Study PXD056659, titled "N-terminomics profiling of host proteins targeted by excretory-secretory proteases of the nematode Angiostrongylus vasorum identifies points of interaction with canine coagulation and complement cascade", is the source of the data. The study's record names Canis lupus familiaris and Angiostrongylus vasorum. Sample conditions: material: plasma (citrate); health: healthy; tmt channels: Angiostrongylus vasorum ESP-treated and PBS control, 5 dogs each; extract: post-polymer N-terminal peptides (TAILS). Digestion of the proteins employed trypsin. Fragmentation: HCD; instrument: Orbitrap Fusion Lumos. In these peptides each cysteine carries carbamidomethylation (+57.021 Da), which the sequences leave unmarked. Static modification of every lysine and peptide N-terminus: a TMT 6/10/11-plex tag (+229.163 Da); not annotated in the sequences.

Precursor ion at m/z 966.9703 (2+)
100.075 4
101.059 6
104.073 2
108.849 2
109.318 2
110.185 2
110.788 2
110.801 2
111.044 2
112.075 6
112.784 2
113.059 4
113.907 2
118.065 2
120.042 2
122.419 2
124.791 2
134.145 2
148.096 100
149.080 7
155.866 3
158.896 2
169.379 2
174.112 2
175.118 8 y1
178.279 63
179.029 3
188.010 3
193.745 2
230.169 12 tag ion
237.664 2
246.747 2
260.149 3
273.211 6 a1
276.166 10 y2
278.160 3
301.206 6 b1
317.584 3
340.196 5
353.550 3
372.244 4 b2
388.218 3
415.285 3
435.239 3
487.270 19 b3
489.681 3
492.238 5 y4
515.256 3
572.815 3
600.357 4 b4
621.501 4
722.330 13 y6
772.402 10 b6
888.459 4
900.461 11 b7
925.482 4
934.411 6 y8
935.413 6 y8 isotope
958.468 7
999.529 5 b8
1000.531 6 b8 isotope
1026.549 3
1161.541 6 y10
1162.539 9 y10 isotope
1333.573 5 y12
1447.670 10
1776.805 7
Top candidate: AADLGDQVPDTESETR
Match confidence: 0.99
Mods: only the fixed ones
Formula: C76[13C]4H130N21[15N]O33
Calculated monoisotopic mass: 1931.9275 Da
Mass error: -0.8 ppm
Matched intensity: 33%
Protein match: Complement C3 (C3, A0A8C0NYP3)